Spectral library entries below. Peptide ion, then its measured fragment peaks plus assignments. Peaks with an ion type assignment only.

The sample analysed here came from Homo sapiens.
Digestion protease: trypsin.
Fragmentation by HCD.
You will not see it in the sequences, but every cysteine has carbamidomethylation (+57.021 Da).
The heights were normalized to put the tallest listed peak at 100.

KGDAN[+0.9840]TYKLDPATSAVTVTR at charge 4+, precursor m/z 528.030
131.082 5% int. SA-28
136.076 17% Y immonium
158.093 6% y1-17
159.077 5% int. SA
169.098 17% b2-17
173.093 4% int. AT
173.129 15% int. VT-28
175.120 34% y1
186.124 5% b2
201.124 14% int. VT
240.135 12% int. SAV-18
252.135 10% int. PAT-18
258.144 9% int. SAV
259.141 17% y2-17
270.146 6% int. PAT
276.169 19% y2
284.125 4% b3-17
375.237 32% y3
476.285 100% y4
487.218 11% b5
554.271 25% b10^2
557.345 3% y5-18
575.354 55% y5
588.265 3% b6
602.799 10% b11^2
638.321 9% b12^2
646.393 19% y6
679.839 5% b13-18^2
680.342 6% b13-18^2 M+1
723.347 4% b14-18^2
751.330 9% b7
1107.542 4% b10
Probability correct: 99%

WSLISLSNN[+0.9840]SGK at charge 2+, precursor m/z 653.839
129.103 3% y1-18
147.113 3% y1
159.092 52% W immonium
173.129 3% int. SL-28
199.181 10% int. LI-28
201.124 6% int. SL
204.135 6% y2
227.176 4% int. LI
246.125 10% a2
256.109 43% b2-18
274.120 30% b2
291.168 32% y3
296.198 3% int. SLI-18
314.212 5% int. SLI
352.166 4% y7-17^2
369.194 62% b3-18
387.205 16% b3
406.195 15% y4
472.294 8% a4
500.290 3% b4
503.216 3% y5-17
520.239 12% y5
552.285 3% y11-17^2
589.261 5% y6-18
590.243 3% y6-17
607.272 39% y6
702.345 3% y7-18
720.356 22% y7
789.378 9% y8-18
790.368 6% y8-17
807.389 100% y8
902.460 5% y9-18
903.451 3% y9-17
920.475 46% y9
1015.543 3% y10-18
1033.558 29% y10
1120.594 23% y11
Probability correct: 99%